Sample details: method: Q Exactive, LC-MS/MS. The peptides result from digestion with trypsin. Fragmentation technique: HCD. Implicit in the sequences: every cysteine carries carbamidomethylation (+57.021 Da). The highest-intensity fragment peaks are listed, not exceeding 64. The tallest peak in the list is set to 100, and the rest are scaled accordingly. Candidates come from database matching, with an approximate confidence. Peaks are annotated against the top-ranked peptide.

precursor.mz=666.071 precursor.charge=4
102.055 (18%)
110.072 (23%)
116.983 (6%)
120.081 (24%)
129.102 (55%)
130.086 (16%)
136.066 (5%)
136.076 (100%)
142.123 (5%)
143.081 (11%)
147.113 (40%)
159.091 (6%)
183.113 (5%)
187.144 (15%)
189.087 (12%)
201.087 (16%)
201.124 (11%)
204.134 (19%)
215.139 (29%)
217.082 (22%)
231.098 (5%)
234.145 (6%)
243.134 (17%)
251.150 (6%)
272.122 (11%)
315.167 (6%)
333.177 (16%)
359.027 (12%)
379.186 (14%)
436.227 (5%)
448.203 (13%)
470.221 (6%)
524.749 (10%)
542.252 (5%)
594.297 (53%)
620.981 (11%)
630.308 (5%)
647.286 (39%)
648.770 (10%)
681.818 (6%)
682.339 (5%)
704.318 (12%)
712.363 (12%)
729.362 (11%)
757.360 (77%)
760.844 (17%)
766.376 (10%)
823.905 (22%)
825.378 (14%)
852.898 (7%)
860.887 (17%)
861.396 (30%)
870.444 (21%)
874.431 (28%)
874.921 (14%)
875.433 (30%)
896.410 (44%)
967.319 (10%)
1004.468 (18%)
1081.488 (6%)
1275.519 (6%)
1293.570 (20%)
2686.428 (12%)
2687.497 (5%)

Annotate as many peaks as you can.
147.11: y1 +K; 204.13: y2 +G; 333.18: y3 +E; 448.20: y4 +N[Deamidated]; 1081.49: y9; 1293.57: y11 +PD; 647.29: y11^2; 760.84: y13^2 +LN; 825.38: y14^2 +E; 860.89: y15^2 +A; 896.41: y16^2 +A; 251.15: b2 +HL; 594.30: b6; 757.36: b7 +Y; 379.19: b7^2; 870.44: b8 +L; 129.10: y1-H2O; 130.09: y1-NH3; 315.17: y3-H2O; 729.36: a7; 143.08: int. AA; 201.09: int. AE; 215.14: int. EL-CO; 243.13: int. EL; 272.12: int. AAE; 102.06: Imm-E; 110.07: Imm-H; 136.08: Imm-Y; 861.40: y15^2 M+1

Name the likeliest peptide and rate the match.
HLATGNYLAAELNPDYRDAQN[Deamidated]EGK
Chance of being right: 98%

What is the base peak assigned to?
What appears at m/z 136.076 is Imm-Y, namely the immonium ion of tyrosine.

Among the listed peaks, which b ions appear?
b2, b6, b7 and b8.

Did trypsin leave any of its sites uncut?
The count is 1, after R17.

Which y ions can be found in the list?
y1, y2, y3, y4, y9, y11, y13, y14, y15 and y16.